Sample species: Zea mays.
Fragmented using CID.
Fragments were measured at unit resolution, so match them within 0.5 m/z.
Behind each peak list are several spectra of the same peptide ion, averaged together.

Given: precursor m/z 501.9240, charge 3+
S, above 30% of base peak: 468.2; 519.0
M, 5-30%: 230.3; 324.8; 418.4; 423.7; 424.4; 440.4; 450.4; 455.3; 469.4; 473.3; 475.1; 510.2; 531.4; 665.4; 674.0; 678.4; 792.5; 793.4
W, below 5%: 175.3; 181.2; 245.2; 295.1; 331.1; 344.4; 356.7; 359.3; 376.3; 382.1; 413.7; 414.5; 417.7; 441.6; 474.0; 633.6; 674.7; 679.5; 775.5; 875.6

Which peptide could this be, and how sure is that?
(+229.16)-THPM(+15.99)NFLNER
Posterior probability: 99%

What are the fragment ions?
175.3 is y1; 356.7 is b4²⁺; 413.7 is b5²⁺; 440.4 is a2; 450.4 is b2-H2O; 468.2 is b2; 469.4 is b2 13C; 519.0 is y8²⁺; 531.4 is y4; 665.4 is b9²⁺; 678.4 is y5; 679.5 is y5 13C; 792.5 is y6; 793.4 is y6 13C

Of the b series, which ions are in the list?
b2, b4, b5 and b9.

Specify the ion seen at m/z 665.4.
The peak at m/z 665.4 is the ion b9²⁺, which here means the first 9 residues (THPMNFLNE), charge 2+.